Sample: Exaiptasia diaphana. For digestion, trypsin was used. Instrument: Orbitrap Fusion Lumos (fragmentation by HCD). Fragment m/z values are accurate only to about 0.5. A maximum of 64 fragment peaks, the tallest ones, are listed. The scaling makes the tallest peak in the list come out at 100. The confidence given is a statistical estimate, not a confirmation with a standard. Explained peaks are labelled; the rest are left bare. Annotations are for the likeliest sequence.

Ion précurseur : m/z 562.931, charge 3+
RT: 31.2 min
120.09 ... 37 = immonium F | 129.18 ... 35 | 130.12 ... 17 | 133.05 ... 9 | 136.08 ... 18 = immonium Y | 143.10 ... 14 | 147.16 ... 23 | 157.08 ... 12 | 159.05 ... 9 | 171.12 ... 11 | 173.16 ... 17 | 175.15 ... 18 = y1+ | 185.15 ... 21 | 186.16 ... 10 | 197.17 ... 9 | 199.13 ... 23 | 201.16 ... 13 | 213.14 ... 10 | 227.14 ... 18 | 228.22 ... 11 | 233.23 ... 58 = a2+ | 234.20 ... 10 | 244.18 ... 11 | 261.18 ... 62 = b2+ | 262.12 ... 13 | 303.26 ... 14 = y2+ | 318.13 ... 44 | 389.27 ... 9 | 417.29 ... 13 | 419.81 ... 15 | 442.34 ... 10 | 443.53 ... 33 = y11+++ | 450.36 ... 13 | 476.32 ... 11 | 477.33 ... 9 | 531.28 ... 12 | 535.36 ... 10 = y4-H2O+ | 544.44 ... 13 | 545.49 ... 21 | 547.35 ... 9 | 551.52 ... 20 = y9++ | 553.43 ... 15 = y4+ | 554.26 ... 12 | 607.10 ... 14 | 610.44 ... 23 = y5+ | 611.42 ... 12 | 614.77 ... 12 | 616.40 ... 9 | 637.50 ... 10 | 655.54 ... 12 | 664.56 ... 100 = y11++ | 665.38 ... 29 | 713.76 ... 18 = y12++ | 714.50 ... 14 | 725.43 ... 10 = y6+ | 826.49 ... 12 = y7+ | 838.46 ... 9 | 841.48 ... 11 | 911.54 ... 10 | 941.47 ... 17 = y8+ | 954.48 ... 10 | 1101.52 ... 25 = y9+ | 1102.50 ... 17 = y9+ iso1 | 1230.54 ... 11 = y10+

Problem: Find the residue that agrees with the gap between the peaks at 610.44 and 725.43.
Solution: The gap amounts to 114.99; the matching residue is aspartate (D) at residue mass 115.03.

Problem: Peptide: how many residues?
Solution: Its length is 14 residues.

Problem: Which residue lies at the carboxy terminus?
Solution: Arginine (R)

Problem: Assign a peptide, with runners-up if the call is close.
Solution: LFVPEC(+57.02)DTDGSYKR 0.99

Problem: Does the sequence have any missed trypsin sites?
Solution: Missed cleavage count: 1; located after K13.

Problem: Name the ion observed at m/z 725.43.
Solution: m/z 725.43 is labelled y6+, which refers to the last 6 residues (DGSYKR), charge 1+.

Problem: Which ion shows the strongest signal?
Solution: The ion at m/z 664.56 is y11++, corresponding to the last 11 residues (PECDTDGSYKR), charge 2+.

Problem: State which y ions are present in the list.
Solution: y1, y2, y4, y5, y6, y7, y8, y9, y10, y11 and y12.